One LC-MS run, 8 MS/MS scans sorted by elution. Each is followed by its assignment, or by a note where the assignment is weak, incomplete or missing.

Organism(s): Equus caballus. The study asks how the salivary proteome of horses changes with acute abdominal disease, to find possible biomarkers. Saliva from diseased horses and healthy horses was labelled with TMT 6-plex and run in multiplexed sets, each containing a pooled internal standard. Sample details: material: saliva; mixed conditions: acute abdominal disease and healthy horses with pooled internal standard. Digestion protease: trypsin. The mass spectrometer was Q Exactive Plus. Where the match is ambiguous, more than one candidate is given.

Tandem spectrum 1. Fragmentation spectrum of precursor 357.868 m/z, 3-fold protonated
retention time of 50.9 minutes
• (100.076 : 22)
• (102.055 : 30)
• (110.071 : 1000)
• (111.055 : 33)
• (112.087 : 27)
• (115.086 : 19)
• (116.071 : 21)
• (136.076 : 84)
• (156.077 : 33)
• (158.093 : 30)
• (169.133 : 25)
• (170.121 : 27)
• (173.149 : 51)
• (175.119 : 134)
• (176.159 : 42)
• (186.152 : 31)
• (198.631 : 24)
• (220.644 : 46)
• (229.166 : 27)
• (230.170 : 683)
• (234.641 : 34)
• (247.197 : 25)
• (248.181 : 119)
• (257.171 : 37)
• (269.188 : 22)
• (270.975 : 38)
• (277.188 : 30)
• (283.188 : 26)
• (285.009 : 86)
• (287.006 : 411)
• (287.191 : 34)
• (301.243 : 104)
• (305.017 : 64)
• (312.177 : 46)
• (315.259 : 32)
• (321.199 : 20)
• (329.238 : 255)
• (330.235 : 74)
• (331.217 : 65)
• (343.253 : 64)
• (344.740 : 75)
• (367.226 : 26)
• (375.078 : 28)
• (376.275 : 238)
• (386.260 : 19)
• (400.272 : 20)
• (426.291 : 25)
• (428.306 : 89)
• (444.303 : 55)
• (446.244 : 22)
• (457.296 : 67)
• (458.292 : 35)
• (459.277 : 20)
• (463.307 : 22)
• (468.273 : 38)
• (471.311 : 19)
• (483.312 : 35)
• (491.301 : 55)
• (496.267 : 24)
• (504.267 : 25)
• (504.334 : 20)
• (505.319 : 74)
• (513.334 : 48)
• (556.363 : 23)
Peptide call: [TMT6plex]-VPGNYHR, unlikely, 30%
Precursor neutral mass: 1070.582 Da
Peaks accounted for:
• (100.076 : 22) n/a
• (102.055 : 30) n/a
• (110.071 : 1000) imm(H)
• (111.055 : 33) n/a
• (112.087 : 27) imm(R-NH3)
• (115.086 : 19) n/a
• (116.071 : 21) n/a
• (136.076 : 84) imm(Y)
• (156.077 : 33) n/a
• (158.093 : 30) y1-NH3
• (169.133 : 25) n/a
• (170.121 : 27) n/a
• (173.149 : 51) n/a
• (175.119 : 134) y1
• (176.159 : 42) n/a
• (186.152 : 31) n/a
• (198.631 : 24) n/a
• (220.644 : 46) n/a
• (229.166 : 27) n/a
• (230.170 : 683) whole tag
• (234.641 : 34) n/a
• (247.197 : 25) n/a
• (248.181 : 119) n/a
• (257.171 : 37) n/a
• (269.188 : 22) n/a
• (270.975 : 38) n/a
• (277.188 : 30) n/a
• (283.188 : 26) n/a
• (285.009 : 86) n/a
• (287.006 : 411) n/a
• (287.191 : 34) n/a
• (301.243 : 104) a1
• (305.017 : 64) n/a
• (312.177 : 46) y2
• (315.259 : 32) n/a
• (321.199 : 20) n/a
• (329.238 : 255) b1
• (330.235 : 74) n/a
• (331.217 : 65) n/a
• (343.253 : 64) n/a
• (344.740 : 75) n/a
• (367.226 : 26) n/a
• (375.078 : 28) n/a
• (376.275 : 238) n/a
• (386.260 : 19) n/a
• (400.272 : 20) n/a
• (426.291 : 25) b2
• (428.306 : 89) n/a
• (444.303 : 55) n/a
• (446.244 : 22) n/a
• (457.296 : 67) n/a
• (458.292 : 35) n/a
• (459.277 : 20) n/a
• (463.307 : 22) n/a
• (468.273 : 38) n/a
• (471.311 : 19) n/a
• (483.312 : 35) b3
• (491.301 : 55) n/a
• (496.267 : 24) n/a
• (504.267 : 25) n/a
• (504.334 : 20) n/a
• (505.319 : 74) n/a
• (513.334 : 48) n/a
• (556.363 : 23) n/a

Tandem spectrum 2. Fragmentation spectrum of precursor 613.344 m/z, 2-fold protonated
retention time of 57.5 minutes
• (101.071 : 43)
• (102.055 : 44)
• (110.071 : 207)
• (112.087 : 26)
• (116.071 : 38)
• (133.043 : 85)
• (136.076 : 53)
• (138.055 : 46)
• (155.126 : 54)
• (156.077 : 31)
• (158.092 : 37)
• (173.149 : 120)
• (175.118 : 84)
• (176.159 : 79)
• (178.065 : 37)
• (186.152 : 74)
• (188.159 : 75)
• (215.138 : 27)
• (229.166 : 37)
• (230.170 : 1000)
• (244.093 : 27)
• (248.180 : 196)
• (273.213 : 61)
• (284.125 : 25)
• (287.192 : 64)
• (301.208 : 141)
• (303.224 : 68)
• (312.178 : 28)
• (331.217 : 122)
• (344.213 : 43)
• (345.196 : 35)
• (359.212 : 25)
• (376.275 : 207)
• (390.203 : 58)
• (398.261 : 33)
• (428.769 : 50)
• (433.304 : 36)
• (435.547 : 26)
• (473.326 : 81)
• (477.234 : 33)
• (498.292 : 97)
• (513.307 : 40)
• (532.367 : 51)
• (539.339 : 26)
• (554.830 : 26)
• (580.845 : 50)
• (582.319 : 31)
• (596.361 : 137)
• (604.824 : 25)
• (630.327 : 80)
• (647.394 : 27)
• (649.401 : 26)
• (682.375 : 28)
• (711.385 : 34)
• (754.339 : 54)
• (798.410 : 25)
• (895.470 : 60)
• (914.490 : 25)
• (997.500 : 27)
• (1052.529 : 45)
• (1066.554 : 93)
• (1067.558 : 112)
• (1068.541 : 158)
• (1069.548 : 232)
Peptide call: [TMT6plex]-TPSN[Deamidated]GYK[TMT6plex], confident, 99%
Calculated monoisotopic mass: 1224.6756 Da; From protein: Desmocollin 2 (DSC2, F6UVP2); Precursor neutral mass: 1224.673 Da
Peaks accounted for:
• (101.071 : 43) n/a
• (102.055 : 44) n/a
• (110.071 : 207) n/a
• (112.087 : 26) n/a
• (116.071 : 38) n/a
• (133.043 : 85) n/a
• (136.076 : 53) imm(Y)
• (138.055 : 46) n/a
• (155.126 : 54) n/a
• (156.077 : 31) n/a
• (158.092 : 37) n/a
• (173.149 : 120) n/a
• (175.118 : 84) n/a
• (176.159 : 79) n/a
• (178.065 : 37) n/a
• (186.152 : 74) n/a
• (188.159 : 75) n/a
• (215.138 : 27) n/a
• (229.166 : 37) n/a
• (230.170 : 1000) whole tag
• (244.093 : 27) n/a
• (248.180 : 196) n/a
• (273.213 : 61) n/a
• (284.125 : 25) n/a
• (287.192 : 64) n/a
• (301.208 : 141) n/a
• (303.224 : 68) a1
• (312.178 : 28) n/a
• (331.217 : 122) b1
• (344.213 : 43) n/a
• (345.196 : 35) n/a
• (359.212 : 25) n/a
• (376.275 : 207) y1
• (390.203 : 58) n/a
• (398.261 : 33) n/a
• (428.769 : 50) n/a
• (433.304 : 36) n/a
• (435.547 : 26) n/a
• (473.326 : 81) n/a
• (477.234 : 33) n/a
• (498.292 : 97) n/a
• (513.307 : 40) n/a
• (532.367 : 51) n/a
• (539.339 : 26) y2
• (554.830 : 26) n/a
• (580.845 : 50) n/a
• (582.319 : 31) n/a
• (596.361 : 137) y3
• (604.824 : 25) p-NH3 2+
• (630.327 : 80) b4
• (647.394 : 27) n/a
• (649.401 : 26) n/a
• (682.375 : 28) n/a
• (711.385 : 34) y4
• (754.339 : 54) n/a
• (798.410 : 25) y5
• (895.470 : 60) y6
• (914.490 : 25) n/a
• (997.500 : 27) n/a
• (1052.529 : 45) n/a
• (1066.554 : 93) n/a
• (1067.558 : 112) n/a
• (1068.541 : 158) n/a
• (1069.548 : 232) n/a

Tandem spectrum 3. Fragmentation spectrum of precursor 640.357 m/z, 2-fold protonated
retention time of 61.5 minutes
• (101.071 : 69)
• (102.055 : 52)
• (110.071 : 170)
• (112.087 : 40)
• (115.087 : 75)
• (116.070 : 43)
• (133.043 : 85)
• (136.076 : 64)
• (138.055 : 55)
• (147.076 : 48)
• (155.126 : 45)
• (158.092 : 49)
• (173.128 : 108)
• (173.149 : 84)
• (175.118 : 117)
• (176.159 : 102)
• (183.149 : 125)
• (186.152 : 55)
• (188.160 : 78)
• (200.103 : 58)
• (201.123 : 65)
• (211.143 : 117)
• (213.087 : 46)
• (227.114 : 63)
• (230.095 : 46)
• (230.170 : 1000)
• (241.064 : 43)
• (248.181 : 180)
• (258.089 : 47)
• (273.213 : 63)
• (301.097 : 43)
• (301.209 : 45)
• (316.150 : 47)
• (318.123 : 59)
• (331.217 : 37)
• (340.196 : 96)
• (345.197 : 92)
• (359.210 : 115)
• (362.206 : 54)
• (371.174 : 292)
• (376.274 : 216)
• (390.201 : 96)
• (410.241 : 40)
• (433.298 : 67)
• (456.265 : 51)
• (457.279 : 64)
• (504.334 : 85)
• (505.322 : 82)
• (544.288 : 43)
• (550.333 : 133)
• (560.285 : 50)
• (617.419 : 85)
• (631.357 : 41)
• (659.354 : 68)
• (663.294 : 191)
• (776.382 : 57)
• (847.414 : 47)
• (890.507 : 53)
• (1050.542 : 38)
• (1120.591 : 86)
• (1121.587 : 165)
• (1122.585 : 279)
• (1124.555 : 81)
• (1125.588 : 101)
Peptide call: [TMT6plex]-C[Carbamidomethyl]SADIAGK[TMT6plex], confident, 98%
Calculated monoisotopic mass: 1278.7008 Da; Precursor neutral mass: 1278.699 Da
Peaks accounted for:
• (101.071 : 69) n/a
• (102.055 : 52) n/a
• (110.071 : 170) n/a
• (112.087 : 40) n/a
• (115.087 : 75) n/a
• (116.070 : 43) n/a
• (133.043 : 85) imm(C(cam))
• (136.076 : 64) n/a
• (138.055 : 55) n/a
• (147.076 : 48) n/a
• (155.126 : 45) n/a
• (158.092 : 49) n/a
• (173.128 : 108) n/a
• (173.149 : 84) n/a
• (175.118 : 117) n/a
• (176.159 : 102) n/a
• (183.149 : 125) n/a
• (186.152 : 55) n/a
• (188.160 : 78) n/a
• (200.103 : 58) n/a
• (201.123 : 65) n/a
• (211.143 : 117) n/a
• (213.087 : 46) n/a
• (227.114 : 63) n/a
• (230.095 : 46) n/a
• (230.170 : 1000) whole tag
• (241.064 : 43) n/a
• (248.181 : 180) n/a
• (258.089 : 47) n/a
• (273.213 : 63) n/a
• (301.097 : 43) n/a
• (301.209 : 45) n/a
• (316.150 : 47) n/a
• (318.123 : 59) n/a
• (331.217 : 37) n/a
• (340.196 : 96) n/a
• (345.197 : 92) n/a
• (359.210 : 115) n/a
• (362.206 : 54) a1
• (371.174 : 292) n/a
• (376.274 : 216) y1
• (390.201 : 96) b1
• (410.241 : 40) n/a
• (433.298 : 67) y2
• (456.265 : 51) n/a
• (457.279 : 64) n/a
• (504.334 : 85) y3
• (505.322 : 82) n/a
• (544.288 : 43) n/a
• (550.333 : 133) n/a
• (560.285 : 50) n/a
• (617.419 : 85) y4
• (631.357 : 41) p-H2O 2+
• (659.354 : 68) n/a
• (663.294 : 191) b4
• (776.382 : 57) b5
• (847.414 : 47) b6
• (890.507 : 53) y7
• (1050.542 : 38) n/a
• (1120.591 : 86) n/a
• (1121.587 : 165) n/a
• (1122.585 : 279) n/a
• (1124.555 : 81) n/a
• (1125.588 : 101) n/a

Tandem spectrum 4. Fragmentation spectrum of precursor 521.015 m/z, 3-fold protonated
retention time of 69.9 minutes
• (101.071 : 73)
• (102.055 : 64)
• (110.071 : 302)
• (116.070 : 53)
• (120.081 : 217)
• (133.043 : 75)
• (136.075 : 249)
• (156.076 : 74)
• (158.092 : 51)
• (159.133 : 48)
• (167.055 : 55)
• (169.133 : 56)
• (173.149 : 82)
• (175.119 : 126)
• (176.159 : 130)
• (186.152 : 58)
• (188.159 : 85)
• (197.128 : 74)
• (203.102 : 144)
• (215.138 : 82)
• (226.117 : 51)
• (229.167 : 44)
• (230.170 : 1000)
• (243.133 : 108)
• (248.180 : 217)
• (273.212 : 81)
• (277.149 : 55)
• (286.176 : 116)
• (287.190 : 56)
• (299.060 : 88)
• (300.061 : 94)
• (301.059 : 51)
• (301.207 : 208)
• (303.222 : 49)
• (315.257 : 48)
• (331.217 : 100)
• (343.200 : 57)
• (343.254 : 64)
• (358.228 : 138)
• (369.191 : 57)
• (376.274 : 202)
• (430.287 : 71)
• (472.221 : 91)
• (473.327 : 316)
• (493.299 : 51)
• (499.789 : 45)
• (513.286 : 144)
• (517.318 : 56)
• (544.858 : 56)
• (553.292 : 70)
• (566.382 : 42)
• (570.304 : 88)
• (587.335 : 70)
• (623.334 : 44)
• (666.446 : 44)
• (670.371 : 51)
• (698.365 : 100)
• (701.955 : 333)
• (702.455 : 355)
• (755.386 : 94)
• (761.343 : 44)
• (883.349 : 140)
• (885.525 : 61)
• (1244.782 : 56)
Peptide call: [TMT6plex]-TVSITK[TMT6plex]PK[TMT6plex], likely, 65%
Precursor neutral mass: 1560.023 Da
Peaks accounted for:
• (101.071 : 73) n/a
• (102.055 : 64) n/a
• (110.071 : 302) n/a
• (116.070 : 53) n/a
• (120.081 : 217) n/a
• (133.043 : 75) n/a
• (136.075 : 249) n/a
• (156.076 : 74) n/a
• (158.092 : 51) n/a
• (159.133 : 48) n/a
• (167.055 : 55) n/a
• (169.133 : 56) n/a
• (173.149 : 82) n/a
• (175.119 : 126) n/a
• (176.159 : 130) n/a
• (186.152 : 58) n/a
• (188.159 : 85) n/a
• (197.128 : 74) n/a
• (203.102 : 144) n/a
• (215.138 : 82) n/a
• (226.117 : 51) n/a
• (229.167 : 44) n/a
• (230.170 : 1000) whole tag
• (243.133 : 108) n/a
• (248.180 : 217) n/a
• (273.212 : 81) n/a
• (277.149 : 55) n/a
• (286.176 : 116) n/a
• (287.190 : 56) n/a
• (299.060 : 88) n/a
• (300.061 : 94) n/a
• (301.059 : 51) n/a
• (301.207 : 208) n/a
• (303.222 : 49) a1
• (315.257 : 48) n/a
• (331.217 : 100) b1
• (343.200 : 57) n/a
• (343.254 : 64) n/a
• (358.228 : 138) n/a
• (369.191 : 57) n/a
• (376.274 : 202) y1
• (430.287 : 71) b2
• (472.221 : 91) n/a
• (473.327 : 316) y2
• (493.299 : 51) n/a
• (499.789 : 45) n/a
• (513.286 : 144) n/a
• (517.318 : 56) b3
• (544.858 : 56) b6 2+
• (553.292 : 70) n/a
• (566.382 : 42) y6 2+
• (570.304 : 88) n/a
• (587.335 : 70) n/a
• (623.334 : 44) n/a
• (666.446 : 44) n/a
• (670.371 : 51) n/a
• (698.365 : 100) n/a
• (701.955 : 333) n/a
• (702.455 : 355) n/a
• (755.386 : 94) n/a
• (761.343 : 44) n/a
• (883.349 : 140) n/a
• (885.525 : 61) n/a
• (1244.782 : 56) n/a

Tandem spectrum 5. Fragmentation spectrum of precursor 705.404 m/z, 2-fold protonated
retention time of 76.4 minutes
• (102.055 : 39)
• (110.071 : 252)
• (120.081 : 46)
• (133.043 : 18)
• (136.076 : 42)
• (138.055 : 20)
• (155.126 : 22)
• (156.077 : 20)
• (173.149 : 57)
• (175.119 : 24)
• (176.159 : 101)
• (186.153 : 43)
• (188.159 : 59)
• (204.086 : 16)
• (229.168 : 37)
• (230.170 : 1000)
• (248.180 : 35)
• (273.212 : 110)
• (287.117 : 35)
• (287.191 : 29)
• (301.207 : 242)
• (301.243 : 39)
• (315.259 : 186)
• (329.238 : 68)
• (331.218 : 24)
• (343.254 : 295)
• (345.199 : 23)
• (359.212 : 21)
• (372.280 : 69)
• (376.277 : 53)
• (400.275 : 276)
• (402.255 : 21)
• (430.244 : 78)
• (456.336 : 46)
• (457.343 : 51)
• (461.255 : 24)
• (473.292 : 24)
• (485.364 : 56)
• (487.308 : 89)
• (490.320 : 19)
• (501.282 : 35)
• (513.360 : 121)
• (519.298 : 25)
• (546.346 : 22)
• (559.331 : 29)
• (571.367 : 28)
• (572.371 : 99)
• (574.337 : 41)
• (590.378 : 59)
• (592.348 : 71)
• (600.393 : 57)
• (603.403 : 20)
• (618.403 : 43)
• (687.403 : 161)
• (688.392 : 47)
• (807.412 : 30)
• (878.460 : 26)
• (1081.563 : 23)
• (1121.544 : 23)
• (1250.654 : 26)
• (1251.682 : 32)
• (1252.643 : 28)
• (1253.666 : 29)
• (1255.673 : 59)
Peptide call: [TMT6plex]-VYAEDLGGK[TMT6plex], possible, 45%
Precursor neutral mass: 1408.793 Da
Peaks accounted for:
• (102.055 : 39) imm(E)
• (110.071 : 252) n/a
• (120.081 : 46) n/a
• (133.043 : 18) n/a
• (136.076 : 42) imm(Y)
• (138.055 : 20) n/a
• (155.126 : 22) n/a
• (156.077 : 20) n/a
• (173.149 : 57) n/a
• (175.119 : 24) n/a
• (176.159 : 101) n/a
• (186.153 : 43) n/a
• (188.159 : 59) n/a
• (204.086 : 16) n/a
• (229.168 : 37) n/a
• (230.170 : 1000) whole tag
• (248.180 : 35) n/a
• (273.212 : 110) n/a
• (287.117 : 35) n/a
• (287.191 : 29) n/a
• (301.207 : 242) n/a
• (301.243 : 39) a1
• (315.259 : 186) n/a
• (329.238 : 68) b1
• (331.218 : 24) n/a
• (343.254 : 295) n/a
• (345.199 : 23) n/a
• (359.212 : 21) n/a
• (372.280 : 69) n/a
• (376.277 : 53) y1
• (400.275 : 276) n/a
• (402.255 : 21) n/a
• (430.244 : 78) n/a
• (456.336 : 46) n/a
• (457.343 : 51) n/a
• (461.255 : 24) n/a
• (473.292 : 24) y3-NH3
• (485.364 : 56) n/a
• (487.308 : 89) n/a
• (490.320 : 19) y3
• (501.282 : 35) n/a
• (513.360 : 121) n/a
• (519.298 : 25) n/a
• (546.346 : 22) n/a
• (559.331 : 29) n/a
• (571.367 : 28) n/a
• (572.371 : 99) n/a
• (574.337 : 41) n/a
• (590.378 : 59) n/a
• (592.348 : 71) n/a
• (600.393 : 57) n/a
• (603.403 : 20) y4
• (618.403 : 43) n/a
• (687.403 : 161) n/a
• (688.392 : 47) n/a
• (807.412 : 30) b5
• (878.460 : 26) n/a
• (1081.563 : 23) y8
• (1121.544 : 23) n/a
• (1250.654 : 26) n/a
• (1251.682 : 32) n/a
• (1252.643 : 28) n/a
• (1253.666 : 29) n/a
• (1255.673 : 59) n/a

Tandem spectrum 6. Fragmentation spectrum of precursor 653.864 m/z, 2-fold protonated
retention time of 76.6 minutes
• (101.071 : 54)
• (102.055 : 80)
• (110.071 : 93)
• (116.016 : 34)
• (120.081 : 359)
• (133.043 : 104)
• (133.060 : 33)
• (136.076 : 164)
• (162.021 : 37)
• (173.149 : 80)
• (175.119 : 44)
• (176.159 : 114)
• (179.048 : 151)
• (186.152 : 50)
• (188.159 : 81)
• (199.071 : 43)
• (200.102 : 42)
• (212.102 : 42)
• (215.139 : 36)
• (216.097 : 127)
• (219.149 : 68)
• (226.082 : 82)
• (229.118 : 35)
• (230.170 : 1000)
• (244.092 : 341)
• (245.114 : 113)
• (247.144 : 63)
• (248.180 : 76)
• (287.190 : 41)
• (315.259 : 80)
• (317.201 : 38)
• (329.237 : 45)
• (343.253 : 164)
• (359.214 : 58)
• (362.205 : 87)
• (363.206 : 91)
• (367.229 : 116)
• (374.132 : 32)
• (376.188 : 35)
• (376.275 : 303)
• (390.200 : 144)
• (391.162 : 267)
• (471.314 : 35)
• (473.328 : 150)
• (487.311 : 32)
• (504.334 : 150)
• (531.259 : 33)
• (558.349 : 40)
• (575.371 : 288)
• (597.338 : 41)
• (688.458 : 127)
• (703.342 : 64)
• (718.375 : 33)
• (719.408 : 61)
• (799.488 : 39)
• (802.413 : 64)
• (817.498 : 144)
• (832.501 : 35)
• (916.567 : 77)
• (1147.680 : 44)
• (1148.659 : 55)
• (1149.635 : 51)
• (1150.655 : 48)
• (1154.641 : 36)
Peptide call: NEFVEIAQK[TMT6plex], confident, 99%
Calculated monoisotopic mass: 1305.7132 Da; Precursor neutral mass: 1305.713 Da
Peaks accounted for:
• (101.071 : 54) imm(Q)
• (102.055 : 80) imm(E)
• (110.071 : 93) n/a
• (116.016 : 34) n/a
• (120.081 : 359) imm(F)
• (133.043 : 104) n/a
• (133.060 : 33) n/a
• (136.076 : 164) n/a
• (162.021 : 37) n/a
• (173.149 : 80) n/a
• (175.119 : 44) n/a
• (176.159 : 114) n/a
• (179.048 : 151) n/a
• (186.152 : 50) n/a
• (188.159 : 81) n/a
• (199.071 : 43) n/a
• (200.102 : 42) n/a
• (212.102 : 42) n/a
• (215.139 : 36) n/a
• (216.097 : 127) a2
• (219.149 : 68) n/a
• (226.082 : 82) b2-H2O
• (229.118 : 35) n/a
• (230.170 : 1000) whole tag
• (244.092 : 341) b2
• (245.114 : 113) n/a
• (247.144 : 63) n/a
• (248.180 : 76) n/a
• (287.190 : 41) n/a
• (315.259 : 80) n/a
• (317.201 : 38) n/a
• (329.237 : 45) n/a
• (343.253 : 164) n/a
• (359.214 : 58) n/a
• (362.205 : 87) n/a
• (363.206 : 91) n/a
• (367.229 : 116) n/a
• (374.132 : 32) b3-NH3
• (376.188 : 35) int. EFV
• (376.275 : 303) y1
• (390.200 : 144) n/a
• (391.162 : 267) b3
• (471.314 : 35) n/a
• (473.328 : 150) n/a
• (487.311 : 32) y2-NH3
• (504.334 : 150) y2
• (531.259 : 33) n/a
• (558.349 : 40) y3-NH3
• (575.371 : 288) y3
• (597.338 : 41) n/a
• (688.458 : 127) y4
• (703.342 : 64) n/a
• (718.375 : 33) n/a
• (719.408 : 61) n/a
• (799.488 : 39) y5-H2O
• (802.413 : 64) n/a
• (817.498 : 144) y5
• (832.501 : 35) n/a
• (916.567 : 77) y6
• (1147.680 : 44) n/a
• (1148.659 : 55) n/a
• (1149.635 : 51) n/a
• (1150.655 : 48) n/a
• (1154.641 : 36) n/a

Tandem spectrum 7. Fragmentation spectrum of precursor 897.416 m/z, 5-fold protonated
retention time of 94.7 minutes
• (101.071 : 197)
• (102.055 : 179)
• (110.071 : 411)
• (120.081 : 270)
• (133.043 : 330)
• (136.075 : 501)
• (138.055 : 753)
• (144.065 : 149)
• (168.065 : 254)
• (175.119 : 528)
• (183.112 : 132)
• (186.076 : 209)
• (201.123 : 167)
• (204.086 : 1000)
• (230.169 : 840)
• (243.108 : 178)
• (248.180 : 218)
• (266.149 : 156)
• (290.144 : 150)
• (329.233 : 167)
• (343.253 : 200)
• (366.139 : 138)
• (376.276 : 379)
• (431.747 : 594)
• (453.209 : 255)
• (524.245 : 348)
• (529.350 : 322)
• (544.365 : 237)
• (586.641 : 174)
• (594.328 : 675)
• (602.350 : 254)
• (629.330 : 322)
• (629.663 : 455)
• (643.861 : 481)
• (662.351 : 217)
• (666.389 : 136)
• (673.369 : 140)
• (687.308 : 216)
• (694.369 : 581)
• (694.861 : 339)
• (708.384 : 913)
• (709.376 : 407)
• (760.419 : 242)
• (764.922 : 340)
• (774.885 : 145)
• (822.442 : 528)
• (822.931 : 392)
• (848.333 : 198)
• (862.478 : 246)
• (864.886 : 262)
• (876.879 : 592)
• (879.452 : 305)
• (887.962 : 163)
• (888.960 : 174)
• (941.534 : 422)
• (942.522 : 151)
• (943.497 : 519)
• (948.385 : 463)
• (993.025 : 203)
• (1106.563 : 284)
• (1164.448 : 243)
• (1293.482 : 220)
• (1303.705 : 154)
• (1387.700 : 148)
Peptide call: [TMT6plex]-K[TMT6plex]C[Carbamidomethyl]DPVEVELDNQVVTASQSNIC[Carbamidomethyl]DEESETC[Carbamidomethyl]YAYDR selected as M+1, probable, 95%
Calculated monoisotopic mass: 4481.0351 Da; Precursor neutral mass: 4482.044 Da (M+1 peak)
Peaks accounted for:
• (101.071 : 197) imm(Q)
• (102.055 : 179) imm(E)
• (110.071 : 411) n/a
• (120.081 : 270) n/a
• (133.043 : 330) imm(C(cam))
• (136.075 : 501) imm(Y)
• (138.055 : 753) n/a
• (144.065 : 149) n/a
• (168.065 : 254) n/a
• (175.119 : 528) y1
• (183.112 : 132) n/a
• (186.076 : 209) n/a
• (201.123 : 167) n/a
• (204.086 : 1000) n/a
• (230.169 : 840) whole tag
• (243.108 : 178) n/a
• (248.180 : 218) n/a
• (266.149 : 156) n/a
• (290.144 : 150) y2
• (329.233 : 167) n/a
• (343.253 : 200) n/a
• (366.139 : 138) n/a
• (376.276 : 379) n/a
• (431.747 : 594) b3 2+
• (453.209 : 255) y3
• (524.245 : 348) y4
• (529.350 : 322) n/a
• (544.365 : 237) n/a
• (586.641 : 174) n/a
• (594.328 : 675) b6 2+
• (602.350 : 254) n/a
• (629.330 : 322) n/a
• (629.663 : 455) n/a
• (643.861 : 481) b7 2+
• (662.351 : 217) n/a
• (666.389 : 136) n/a
• (673.369 : 140) n/a
• (687.308 : 216) y5
• (694.369 : 581) n/a
• (694.861 : 339) n/a
• (708.384 : 913) b8 2+
• (709.376 : 407) n/a
• (760.419 : 242) n/a
• (764.922 : 340) b9 2+
• (774.885 : 145) n/a
• (822.442 : 528) b10 2+
• (822.931 : 392) n/a
• (848.333 : 198) n/a
• (862.478 : 246) b3
• (864.886 : 262) n/a
• (876.879 : 592) n/a
• (879.452 : 305) b11 2+
• (887.962 : 163) n/a
• (888.960 : 174) n/a
• (941.534 : 422) b4-H2O
• (942.522 : 151) b4-NH3
• (943.497 : 519) b12 2+
• (948.385 : 463) y7
• (993.025 : 203) b13 2+
• (1106.563 : 284) n/a
• (1164.448 : 243) y9
• (1293.482 : 220) y10
• (1303.705 : 154) n/a
• (1387.700 : 148) n/a

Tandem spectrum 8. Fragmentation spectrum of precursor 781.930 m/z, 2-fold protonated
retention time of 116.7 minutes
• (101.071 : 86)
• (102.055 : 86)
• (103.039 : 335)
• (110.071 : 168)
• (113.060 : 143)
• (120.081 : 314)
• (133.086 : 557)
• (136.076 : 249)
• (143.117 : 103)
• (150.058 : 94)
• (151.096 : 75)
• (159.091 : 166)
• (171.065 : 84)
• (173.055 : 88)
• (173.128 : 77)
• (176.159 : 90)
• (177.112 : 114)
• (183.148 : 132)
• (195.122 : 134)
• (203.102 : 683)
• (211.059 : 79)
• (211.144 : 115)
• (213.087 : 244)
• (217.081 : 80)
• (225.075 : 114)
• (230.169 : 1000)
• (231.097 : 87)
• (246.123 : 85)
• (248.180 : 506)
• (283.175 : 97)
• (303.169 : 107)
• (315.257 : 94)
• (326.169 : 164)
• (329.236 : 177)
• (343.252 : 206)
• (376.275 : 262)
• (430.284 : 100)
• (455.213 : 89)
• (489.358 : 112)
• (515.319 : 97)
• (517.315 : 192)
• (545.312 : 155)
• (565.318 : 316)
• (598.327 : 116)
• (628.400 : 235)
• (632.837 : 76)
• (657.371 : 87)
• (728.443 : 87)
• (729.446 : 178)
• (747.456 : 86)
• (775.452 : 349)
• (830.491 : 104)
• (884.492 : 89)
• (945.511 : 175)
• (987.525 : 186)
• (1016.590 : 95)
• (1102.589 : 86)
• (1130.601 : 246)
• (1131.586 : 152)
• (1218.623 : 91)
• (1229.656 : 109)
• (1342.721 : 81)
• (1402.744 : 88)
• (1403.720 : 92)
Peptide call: [TMT6plex]-VWLTTDGQLAVM, probable, 85%
Calculated monoisotopic mass: 1561.8377 Da; From protein: Fc gamma binding protein (FCGBP, A0A3Q2I7S8); Precursor neutral mass: 1561.845 Da; Peptide ends: one end was not made by the enzyme
Peaks accounted for:
• (101.071 : 86) imm(Q)
• (102.055 : 86) n/a
• (103.039 : 335) n/a
• (110.071 : 168) n/a
• (113.060 : 143) n/a
• (120.081 : 314) n/a
• (133.086 : 557) n/a
• (136.076 : 249) n/a
• (143.117 : 103) n/a
• (150.058 : 94) y1
• (151.096 : 75) n/a
• (159.091 : 166) imm(W)
• (171.065 : 84) n/a
• (173.055 : 88) n/a
• (173.128 : 77) n/a
• (176.159 : 90) n/a
• (177.112 : 114) n/a
• (183.148 : 132) n/a
• (195.122 : 134) n/a
• (203.102 : 683) n/a
• (211.059 : 79) n/a
• (211.144 : 115) n/a
• (213.087 : 244) n/a
• (217.081 : 80) n/a
• (225.075 : 114) n/a
• (230.169 : 1000) whole tag
• (231.097 : 87) n/a
• (246.123 : 85) n/a
• (248.180 : 506) n/a
• (283.175 : 97) n/a
• (303.169 : 107) n/a
• (315.257 : 94) n/a
• (326.169 : 164) n/a
• (329.236 : 177) b1
• (343.252 : 206) n/a
• (376.275 : 262) n/a
• (430.284 : 100) n/a
• (455.213 : 89) n/a
• (489.358 : 112) n/a
• (515.319 : 97) b2
• (517.315 : 192) n/a
• (545.312 : 155) n/a
• (565.318 : 316) n/a
• (598.327 : 116) n/a
• (628.400 : 235) b3
• (632.837 : 76) n/a
• (657.371 : 87) n/a
• (728.443 : 87) n/a
• (729.446 : 178) b4
• (747.456 : 86) n/a
• (775.452 : 349) n/a
• (830.491 : 104) b5
• (884.492 : 89) n/a
• (945.511 : 175) b6
• (987.525 : 186) n/a
• (1016.590 : 95) n/a
• (1102.589 : 86) n/a
• (1130.601 : 246) b8
• (1131.586 : 152) n/a
• (1218.623 : 91) n/a
• (1229.656 : 109) n/a
• (1342.721 : 81) n/a
• (1402.744 : 88) n/a
• (1403.720 : 92) n/a